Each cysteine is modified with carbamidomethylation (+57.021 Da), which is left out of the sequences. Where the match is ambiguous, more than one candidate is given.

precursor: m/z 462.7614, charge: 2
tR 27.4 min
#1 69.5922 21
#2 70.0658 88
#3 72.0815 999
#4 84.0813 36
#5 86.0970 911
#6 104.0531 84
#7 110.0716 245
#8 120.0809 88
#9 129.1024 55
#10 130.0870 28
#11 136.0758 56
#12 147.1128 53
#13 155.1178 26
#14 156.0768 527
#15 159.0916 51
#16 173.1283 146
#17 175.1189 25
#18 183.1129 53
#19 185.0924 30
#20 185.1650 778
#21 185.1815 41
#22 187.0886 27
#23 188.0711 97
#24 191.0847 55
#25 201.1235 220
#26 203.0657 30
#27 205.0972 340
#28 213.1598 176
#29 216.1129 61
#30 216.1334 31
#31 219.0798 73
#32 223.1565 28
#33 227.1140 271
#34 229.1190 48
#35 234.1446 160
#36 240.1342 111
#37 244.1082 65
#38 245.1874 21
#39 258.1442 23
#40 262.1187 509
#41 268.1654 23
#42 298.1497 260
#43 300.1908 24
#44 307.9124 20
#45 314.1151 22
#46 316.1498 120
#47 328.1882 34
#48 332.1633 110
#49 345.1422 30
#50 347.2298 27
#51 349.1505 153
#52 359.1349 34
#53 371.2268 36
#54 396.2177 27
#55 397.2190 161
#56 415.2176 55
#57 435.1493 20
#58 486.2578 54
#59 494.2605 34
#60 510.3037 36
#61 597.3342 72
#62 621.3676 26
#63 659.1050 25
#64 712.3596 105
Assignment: VLDSLVAAH
Certainty: confident, 99%
Calculated monoisotopic mass: 923.5076 Da
Error: +0.7 ppm
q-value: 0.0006
Observed mass: 923.508 Da
Peptide ends: one end was not made by the enzyme
Peak assignments:
72.0815: imm. V
86.0970: imm. L/I
110.0716: imm. H
156.0768: y1
173.1283: int. SL-CO
183.1129: int. SL-H2O
185.1650: a2
201.1235: int. SL
203.0657: int. DS
213.1598: b2
227.1140: y2
229.1190: int. LD
298.1497: y3
300.1908: a3
316.1498: int. LDS
328.1882: b3
371.2268: int. SLVA
397.2190: y4
415.2176: b4
510.3037: y5
597.3342: y6
712.3596: y7

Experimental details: Cleavage enzyme: trypsin. Which instrument and fragmentation? Q Exactive and HCD.